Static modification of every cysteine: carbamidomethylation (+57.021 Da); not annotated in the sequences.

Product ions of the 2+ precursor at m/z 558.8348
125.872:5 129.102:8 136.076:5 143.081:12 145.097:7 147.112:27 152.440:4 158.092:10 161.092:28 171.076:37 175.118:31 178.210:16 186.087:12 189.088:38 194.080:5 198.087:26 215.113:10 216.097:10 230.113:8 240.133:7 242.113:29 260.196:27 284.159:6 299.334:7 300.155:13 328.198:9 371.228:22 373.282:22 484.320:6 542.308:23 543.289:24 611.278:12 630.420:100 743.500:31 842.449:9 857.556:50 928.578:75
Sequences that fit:
1. STANLASVLLK (99%)
Modifications: none
Chemical formula: C49H89N13O16
Calculated mass: 1115.6550 Da
Intensity explained: 67%
Bond coverage: 7 of 10
Precursor neutral mass: 1115.655 Da
Peak annotations:
125.872 5 ?
129.102 8 y1-H2O
136.076 5 ?
143.081 12 ?
145.097 7 ?
147.112 27 y1
152.440 4 ?
158.092 10 int AN-CO
161.092 28 a2
171.076 37 b2-H2O
175.118 31 ?
178.210 16 ?
186.087 12 int AN
189.088 38 b2
194.080 5 ?
198.087 26 ?
215.113 10 ?
216.097 10 ?
230.113 8 ?
240.133 7 ?
242.113 29 b3-H2O
260.196 27 y2
284.159 6 ?
299.334 7 ?
300.155 13 ?
328.198 9 ?
371.228 22 int LASV
373.282 22 y3
484.320 6 ?
542.308 23 ?
543.289 24 ?
611.278 12 ?
630.420 100 y6
743.500 31 y7
842.449 9 ?
857.556 50 y8
928.578 75 y9

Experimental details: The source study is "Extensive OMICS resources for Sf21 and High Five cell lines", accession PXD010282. Organisms in this study: Spodoptera frugiperda and Trichoplusia ni. Conditions of this sample: strain: High Five; material: cells; extract: tryptic peptides, high pH reversed-phase prefractionated; method: MaxQuant Andromeda peak list, HCD FTMS. The enzyme used for digestion was trypsin. Multiply charged fragments may be listed at their singly charged m/z, since the data were charge-deconvoluted.